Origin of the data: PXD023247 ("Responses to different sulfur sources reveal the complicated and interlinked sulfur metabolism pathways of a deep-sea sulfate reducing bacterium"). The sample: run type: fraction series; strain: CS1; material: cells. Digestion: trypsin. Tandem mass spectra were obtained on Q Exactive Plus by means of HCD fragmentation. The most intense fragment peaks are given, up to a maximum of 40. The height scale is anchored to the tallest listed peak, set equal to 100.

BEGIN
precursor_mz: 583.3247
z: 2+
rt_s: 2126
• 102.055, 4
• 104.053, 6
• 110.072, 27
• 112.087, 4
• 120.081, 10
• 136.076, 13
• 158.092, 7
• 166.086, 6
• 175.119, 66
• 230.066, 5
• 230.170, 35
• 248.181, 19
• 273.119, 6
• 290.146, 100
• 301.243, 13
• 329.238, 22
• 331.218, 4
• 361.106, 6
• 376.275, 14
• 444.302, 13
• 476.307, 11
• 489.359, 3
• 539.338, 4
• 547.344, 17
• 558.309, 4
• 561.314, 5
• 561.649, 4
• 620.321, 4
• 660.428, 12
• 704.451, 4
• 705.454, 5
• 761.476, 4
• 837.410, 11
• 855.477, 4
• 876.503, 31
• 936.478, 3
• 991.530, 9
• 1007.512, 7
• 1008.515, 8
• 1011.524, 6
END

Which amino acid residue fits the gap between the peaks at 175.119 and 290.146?
Delta = 115.027; match: aspartate (D) (residue mass 115.027).

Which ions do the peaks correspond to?
112.09 imm. R-NH3; 120.08 imm. F; 158.09 y(1)-NH3; 175.12 y(1); 230.17 whole tag; 273.12 y(2)-NH3; 290.15 y(2); 301.24 a(1); 329.24 b(1); 476.31 b(2); 547.34 b(3); 660.43 b(4); 761.48 b(5); 837.41 y(7); 876.50 b(6); 991.53 b(7)

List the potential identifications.
(tmt)-VFALTDDR, probability 99%